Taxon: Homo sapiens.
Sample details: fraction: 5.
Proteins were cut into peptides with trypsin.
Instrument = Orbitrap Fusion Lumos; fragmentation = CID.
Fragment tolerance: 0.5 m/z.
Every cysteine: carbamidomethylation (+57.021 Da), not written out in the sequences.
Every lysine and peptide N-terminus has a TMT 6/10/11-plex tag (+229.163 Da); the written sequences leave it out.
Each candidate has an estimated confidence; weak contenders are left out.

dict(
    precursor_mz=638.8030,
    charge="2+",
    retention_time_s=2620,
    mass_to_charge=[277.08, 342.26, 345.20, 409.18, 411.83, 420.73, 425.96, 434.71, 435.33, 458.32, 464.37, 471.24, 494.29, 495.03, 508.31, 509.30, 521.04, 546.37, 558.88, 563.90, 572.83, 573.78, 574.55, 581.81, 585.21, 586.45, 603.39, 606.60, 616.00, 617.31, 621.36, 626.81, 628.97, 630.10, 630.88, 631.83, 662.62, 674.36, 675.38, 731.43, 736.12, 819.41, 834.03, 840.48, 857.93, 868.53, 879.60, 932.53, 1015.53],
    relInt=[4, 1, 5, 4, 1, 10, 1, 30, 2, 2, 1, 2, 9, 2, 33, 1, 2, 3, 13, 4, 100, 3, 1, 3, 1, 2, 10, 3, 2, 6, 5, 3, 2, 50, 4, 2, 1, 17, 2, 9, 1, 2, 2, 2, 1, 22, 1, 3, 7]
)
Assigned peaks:
- 572.83: b8^2+
- 630.10: precursor-H2O^2+
- 508.31: b7^2+
- 434.71: b6^2+
- 868.53: b6
- 674.36: b4
- 603.39: y5
- 731.43: b5
- 1015.53: b7
- 345.20: b1
- 409.18: y3
- 932.53: y8
- 546.37: y4
- 840.48: a6
- 675.38: b4 iso1
Sequence: DLTDGHFEN
Match confidence: confident
Molecular formula: C52[13C]4H82N13[15N]O20; Precursor mass error: -1.6 ppm; Explained intensity: 74%; Bonds covered: 6 of 8; From protein: Serpin B5 (SERPINB5, P36952); Position in protein: 138-146; Measured neutral mass: 1275.591 Da; Residues the ladder does not order: L2-D4